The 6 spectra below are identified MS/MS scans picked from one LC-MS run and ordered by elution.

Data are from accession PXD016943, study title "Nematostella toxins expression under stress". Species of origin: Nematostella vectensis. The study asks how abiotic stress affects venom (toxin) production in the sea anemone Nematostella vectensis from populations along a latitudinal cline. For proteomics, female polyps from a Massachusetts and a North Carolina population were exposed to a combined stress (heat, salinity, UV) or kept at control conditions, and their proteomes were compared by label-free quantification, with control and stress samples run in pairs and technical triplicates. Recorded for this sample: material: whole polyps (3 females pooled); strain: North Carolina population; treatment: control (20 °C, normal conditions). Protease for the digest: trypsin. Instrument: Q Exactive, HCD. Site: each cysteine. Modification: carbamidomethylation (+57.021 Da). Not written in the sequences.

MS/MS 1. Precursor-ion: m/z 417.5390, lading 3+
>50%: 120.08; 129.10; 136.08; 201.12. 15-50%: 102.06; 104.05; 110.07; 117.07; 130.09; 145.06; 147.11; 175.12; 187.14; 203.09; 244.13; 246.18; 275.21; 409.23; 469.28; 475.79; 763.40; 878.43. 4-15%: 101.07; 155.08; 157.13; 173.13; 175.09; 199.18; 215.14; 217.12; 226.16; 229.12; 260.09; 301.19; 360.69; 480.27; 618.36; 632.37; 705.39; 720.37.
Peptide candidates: {"SGDIDMEDLKK": "very high, 99%"}
Chemical formula: C51H87N13O21S
Annotated peaks: y1 (147.11); y2 (275.21); y5 (632.37); y6 (763.40); y7 (878.43); b2 (145.06); b3 (260.09); y1-H2O (129.10); y1-NH3 (130.09); a2 (117.07); Imm-E (102.06); Imm-M (104.05)

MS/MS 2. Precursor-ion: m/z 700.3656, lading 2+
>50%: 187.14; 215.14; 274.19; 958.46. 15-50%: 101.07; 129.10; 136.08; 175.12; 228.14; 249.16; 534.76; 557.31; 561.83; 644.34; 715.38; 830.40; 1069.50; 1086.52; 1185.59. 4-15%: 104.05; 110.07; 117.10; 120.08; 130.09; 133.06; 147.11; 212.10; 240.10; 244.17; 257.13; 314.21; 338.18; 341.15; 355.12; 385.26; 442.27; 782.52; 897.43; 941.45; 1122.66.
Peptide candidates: {"TLVQQDASPADVR": "very high, 99%"}
Chemical formula: C58H98N18O22
Annotated peaks: y1 (175.12); y2 (274.19); y5 (557.31); y6 (644.34); y7 (715.38); y8 (830.40); y9 (958.46); y10 (1086.52); y11 (1185.59); b2 (215.14); b3 (314.21); b4 (442.27); y10-NH3 (1069.50); y10-H2O++ (534.76); a2 (187.14); int VQ (228.14); int QQ (257.13); Imm-Q (101.07)

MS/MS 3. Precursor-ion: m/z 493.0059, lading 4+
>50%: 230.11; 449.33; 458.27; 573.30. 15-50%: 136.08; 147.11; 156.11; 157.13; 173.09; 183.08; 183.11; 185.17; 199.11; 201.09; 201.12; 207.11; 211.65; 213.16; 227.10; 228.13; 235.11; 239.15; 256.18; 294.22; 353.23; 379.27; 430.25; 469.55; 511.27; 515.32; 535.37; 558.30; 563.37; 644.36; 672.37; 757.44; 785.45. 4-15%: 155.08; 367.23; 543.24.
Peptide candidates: {"VRPPLPEEAEMMKEGQK": "high, 90%"}
Chemical formula: C84H141N23O27S2
Annotated peaks: y1 (147.11); y12+++ (469.55); b2 (256.18); b3 (353.23); b5 (563.37); b2-NH3 (239.15); a5 (535.37)

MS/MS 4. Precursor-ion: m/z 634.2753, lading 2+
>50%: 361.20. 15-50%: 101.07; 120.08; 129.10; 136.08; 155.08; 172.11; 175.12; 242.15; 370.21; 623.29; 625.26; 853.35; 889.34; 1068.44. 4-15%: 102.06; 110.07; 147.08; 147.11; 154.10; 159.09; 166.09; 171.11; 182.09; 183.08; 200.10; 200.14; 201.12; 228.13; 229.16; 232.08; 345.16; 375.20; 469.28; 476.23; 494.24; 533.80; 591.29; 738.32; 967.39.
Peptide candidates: {"QATNDDFDWR": "very high, 99%"}
Chemical formula: C54H74N16O20; Organism: Nematostella vectensis
Annotated peaks: y1 (175.12); y2 (361.20); y3 (476.23); y4 (623.29); y5 (738.32); y6 (853.35); y7 (967.39); y8 (1068.44); b2 (200.10); b2-H2O (182.09); b2-NH3 (183.08); b8-H2O (889.34); a1 (101.07); a2 (172.11); precursor-H2O++ (625.26); Imm-F (120.08); Imm-W (159.09)

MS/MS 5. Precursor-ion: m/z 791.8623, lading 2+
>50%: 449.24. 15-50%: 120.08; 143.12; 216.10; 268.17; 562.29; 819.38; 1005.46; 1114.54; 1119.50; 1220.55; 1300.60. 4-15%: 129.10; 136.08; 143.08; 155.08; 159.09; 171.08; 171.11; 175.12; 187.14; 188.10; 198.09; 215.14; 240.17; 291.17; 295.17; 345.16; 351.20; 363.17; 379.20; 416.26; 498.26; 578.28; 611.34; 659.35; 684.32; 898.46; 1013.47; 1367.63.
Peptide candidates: {"NTFTNWCNEQIR": "very high, 99%"}
Chemical formula: C67H99N21O22S; Organism: Nematostella vectensis
Annotated peaks: y1 (175.12); y3 (416.26); y5 (659.35); y6 (819.38); y7 (1005.46); y8 (1119.50); y9 (1220.55); y10 (1367.63); y10++ (684.32); b2 (216.10); b3 (363.17); b2-H2O (198.09); b3-H2O (345.16); a2 (188.10); Imm-F (120.08); Imm-W (159.09)

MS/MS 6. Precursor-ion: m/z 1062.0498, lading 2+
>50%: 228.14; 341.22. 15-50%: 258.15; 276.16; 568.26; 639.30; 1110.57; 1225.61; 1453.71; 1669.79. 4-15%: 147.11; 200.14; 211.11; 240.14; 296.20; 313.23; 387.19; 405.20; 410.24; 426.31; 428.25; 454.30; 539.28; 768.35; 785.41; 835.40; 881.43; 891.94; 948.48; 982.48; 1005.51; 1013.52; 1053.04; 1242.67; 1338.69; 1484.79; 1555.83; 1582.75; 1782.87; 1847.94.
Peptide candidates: {"INLLSEDLDKTLEAYEEK": "very high, 99%"}
Chemical formula: C93H151N21O35; Organism: Nematostella vectensis
Annotated peaks: y1 (147.11); y2 (276.16); y3 (405.20); y4 (568.26); y5 (639.30); y6 (768.35); y7 (881.43); y8 (982.48); y9 (1110.57); y10 (1225.61); y11 (1338.69); y12 (1453.71); y13 (1582.75); y14 (1669.79); y14++ (835.40); y15 (1782.87); y15++ (891.94); y16++ (948.48); y17++ (1005.51); b2 (228.14); b3 (341.22); b4 (454.30); b7 (785.41); b9 (1013.52); b11 (1242.67); b13 (1484.79); b14 (1555.83); b16 (1847.94); y2-H2O (258.15); y3-H2O (387.19); b2-NH3 (211.11); a2 (200.14); a3 (313.23); a4 (426.31); precursor-H2O++ (1053.04); int NLLS (428.25)